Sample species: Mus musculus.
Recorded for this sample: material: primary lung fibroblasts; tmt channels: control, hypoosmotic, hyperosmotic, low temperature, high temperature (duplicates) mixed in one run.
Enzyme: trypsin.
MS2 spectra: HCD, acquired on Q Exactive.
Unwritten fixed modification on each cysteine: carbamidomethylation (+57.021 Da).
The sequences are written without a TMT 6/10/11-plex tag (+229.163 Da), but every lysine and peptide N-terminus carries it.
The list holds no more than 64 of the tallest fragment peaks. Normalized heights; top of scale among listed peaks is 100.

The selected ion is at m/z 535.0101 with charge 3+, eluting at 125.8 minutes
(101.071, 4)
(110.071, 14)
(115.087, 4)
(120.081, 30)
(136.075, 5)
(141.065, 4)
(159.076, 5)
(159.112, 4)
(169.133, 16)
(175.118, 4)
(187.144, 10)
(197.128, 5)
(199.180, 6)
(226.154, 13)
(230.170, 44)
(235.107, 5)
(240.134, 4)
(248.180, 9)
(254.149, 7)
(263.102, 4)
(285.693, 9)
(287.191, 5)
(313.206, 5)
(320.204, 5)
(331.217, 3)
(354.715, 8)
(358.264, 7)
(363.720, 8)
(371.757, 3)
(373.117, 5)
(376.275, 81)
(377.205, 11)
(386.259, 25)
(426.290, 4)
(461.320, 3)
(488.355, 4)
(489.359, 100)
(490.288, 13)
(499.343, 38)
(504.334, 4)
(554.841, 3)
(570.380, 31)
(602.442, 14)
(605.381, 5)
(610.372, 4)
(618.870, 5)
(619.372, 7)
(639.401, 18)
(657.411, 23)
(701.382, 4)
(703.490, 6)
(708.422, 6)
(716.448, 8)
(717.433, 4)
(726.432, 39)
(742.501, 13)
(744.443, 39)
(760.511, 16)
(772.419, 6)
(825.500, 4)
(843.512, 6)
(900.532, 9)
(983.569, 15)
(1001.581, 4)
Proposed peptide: GVIASSVGTILK
ID confidence: almost certain
Modified residues: only the fixed ones
Precursor mass error: -2.3 ppm
Cleavages seen: 11 of 11
Protein's organism: Mus musculus
Measured neutral mass: 1602.008 Da
Peak annotations: 489.36 is y2+, 376.28 is y1+, 230.17 is cleaved tag, 744.44 is b6+, 726.43 is b6-H2O+, 499.34 is b3+, 570.38 is b4+, 386.26 is b2+, 657.41 is b5+, 639.40 is b5-H2O+, 760.51 is y5+, 983.57 is b9-H2O+, 602.44 is y3+, 742.50 is y5-H2O+, 900.53 is b8+, 716.45 is a6+, 358.26 is a2+, 703.49 is y4+, 843.51 is b7+, 287.19 is b1+, 159.08 is internal AS, 825.50 is b7-H2O+, 141.07 is internal AS-H2O, 1001.58 is b9+, 371.76 is y5-H2O++